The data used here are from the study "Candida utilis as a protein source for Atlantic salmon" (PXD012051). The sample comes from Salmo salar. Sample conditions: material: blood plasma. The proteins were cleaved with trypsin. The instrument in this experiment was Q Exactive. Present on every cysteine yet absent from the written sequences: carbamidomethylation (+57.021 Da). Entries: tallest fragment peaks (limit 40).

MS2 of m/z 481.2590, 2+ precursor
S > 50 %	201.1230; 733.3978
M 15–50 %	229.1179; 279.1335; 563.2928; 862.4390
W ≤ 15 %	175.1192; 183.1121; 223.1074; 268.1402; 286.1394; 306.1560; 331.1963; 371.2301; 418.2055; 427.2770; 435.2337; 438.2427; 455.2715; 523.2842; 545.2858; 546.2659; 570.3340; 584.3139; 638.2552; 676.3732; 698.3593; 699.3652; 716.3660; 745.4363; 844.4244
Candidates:
  VEGLQRPY [0.99]
PTMs: none; Molecular formula: C43H68N12O13; Mass error: +0.6 ppm; Share of listed intensity explained: 85%; Bond coverage: 6 of 7; Source protein: Complement C4 (LOC106573398, A0ABM3EVL7); Location: 1181-1188; Organism: Salmo salar; Observed mass: 960.503 Da; Peptide ends: one end was not made by the enzyme; Order not fixed by the main ion series: P7-Y8
Fragment annotation: a2 at 201.1230 | b2 at 229.1179 | y2 at 279.1335 | b3 at 286.1394 | y3-NH3 at 418.2055 | y3 at 435.2337 | internal-GLQR at 455.2715 | y4-H2O at 545.2858 | y4-NH3 at 546.2659 | y4 at 563.2928 | y5 at 676.3732 | y6-NH3 at 716.3660 | y6 at 733.3978 | y7-H2O at 844.4244 | y7 at 862.4390